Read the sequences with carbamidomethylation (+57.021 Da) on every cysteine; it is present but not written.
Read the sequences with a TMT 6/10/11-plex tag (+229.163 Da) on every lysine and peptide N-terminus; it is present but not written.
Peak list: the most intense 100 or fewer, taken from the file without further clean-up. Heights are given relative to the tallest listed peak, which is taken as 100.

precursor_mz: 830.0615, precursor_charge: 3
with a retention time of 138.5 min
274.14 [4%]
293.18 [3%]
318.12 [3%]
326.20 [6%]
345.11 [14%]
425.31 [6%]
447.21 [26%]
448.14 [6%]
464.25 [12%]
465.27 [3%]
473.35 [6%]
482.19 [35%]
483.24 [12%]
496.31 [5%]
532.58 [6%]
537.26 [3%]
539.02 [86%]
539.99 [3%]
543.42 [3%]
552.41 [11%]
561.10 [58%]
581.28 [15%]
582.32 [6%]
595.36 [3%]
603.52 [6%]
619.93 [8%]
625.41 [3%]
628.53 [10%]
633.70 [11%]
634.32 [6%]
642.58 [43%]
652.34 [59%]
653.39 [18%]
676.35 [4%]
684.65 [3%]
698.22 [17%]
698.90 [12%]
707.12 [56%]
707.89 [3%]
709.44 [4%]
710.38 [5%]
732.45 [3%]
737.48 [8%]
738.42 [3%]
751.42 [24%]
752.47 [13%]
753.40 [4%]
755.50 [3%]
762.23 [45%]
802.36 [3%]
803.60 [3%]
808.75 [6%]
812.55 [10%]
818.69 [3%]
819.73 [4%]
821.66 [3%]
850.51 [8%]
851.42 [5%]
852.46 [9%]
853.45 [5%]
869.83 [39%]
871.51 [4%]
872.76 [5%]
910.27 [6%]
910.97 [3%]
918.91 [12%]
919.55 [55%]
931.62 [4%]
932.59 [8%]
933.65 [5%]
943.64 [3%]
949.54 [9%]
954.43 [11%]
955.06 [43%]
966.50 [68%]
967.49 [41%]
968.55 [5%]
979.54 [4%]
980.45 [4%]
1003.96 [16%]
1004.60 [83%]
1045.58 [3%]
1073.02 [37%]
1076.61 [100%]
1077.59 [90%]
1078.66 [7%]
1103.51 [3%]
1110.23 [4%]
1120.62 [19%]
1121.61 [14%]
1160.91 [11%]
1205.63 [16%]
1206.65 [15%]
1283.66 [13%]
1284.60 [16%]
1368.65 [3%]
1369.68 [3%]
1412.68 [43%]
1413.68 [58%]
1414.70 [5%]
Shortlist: {"CFSIDNPGYEPEVVAVHPGGD": "99%"}
Modified residues: only the fixed ones
Calculated monoisotopic mass: 2487.1579 Da
Precursor mass error: +1.9 ppm
Bond coverage: 14 of 20
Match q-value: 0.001
Protein match: WD repeat-containing protein 1 (WDR1, O75083)
Organism: Homo sapiens
Measured neutral mass: 2487.163 Da
Residues the ladder does not order: C1-F2, S3-I4, P7-G8, P18-D21
Peaks accounted for:
345.11: y4
464.25: y5-H2O
465.27: y5-H2O isotope
482.19: y5
483.24: y5 isotope
537.26: b2
539.02: y11^2+
581.28: y6
582.32: y6 isotope
603.52: y12^2+
634.32: y7-H2O
642.58: b9^2+
652.34: y7
653.39: y7 isotope
707.12: b10^2+
709.44: a4
737.48: b4
738.42: b4 isotope
751.42: y8
752.47: y8 isotope
755.50: b11^2+
762.23: y15^2+
850.51: y9
851.42: y9 isotope
852.46: b5
853.45: b5 isotope
869.83: b13^2+
918.91: b14^2+
949.54: b6-NH3
954.43: b15^2+
966.50: b6
967.49: b6 isotope
979.54: y10
1003.96: b16^2+
1045.58: b7-H2O
1076.61: y11
1103.51: b8-NH3
1120.62: b8
1121.61: b8 isotope
1205.63: y12
1206.65: y12 isotope
1283.66: b9
1368.65: y13
1412.68: b10

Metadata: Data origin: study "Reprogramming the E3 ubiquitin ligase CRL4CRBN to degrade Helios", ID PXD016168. Source organism: Homo sapiens. Recorded for this sample: run type: fraction series; strain: Jurkat; material: cells; health: T-cell acute lymphoblastic leukemia cell line; time: 4 hours; tmt channels: vehicle (DMSO) x3, ALV1 1 µM, ALV2 1 µM; fraction: 9. Protease for the digest: trypsin. Instrument and fragmentation method: Orbitrap Fusion Lumos, CID. Low-resolution MS/MS; allow 0.5 m/z on fragment masses.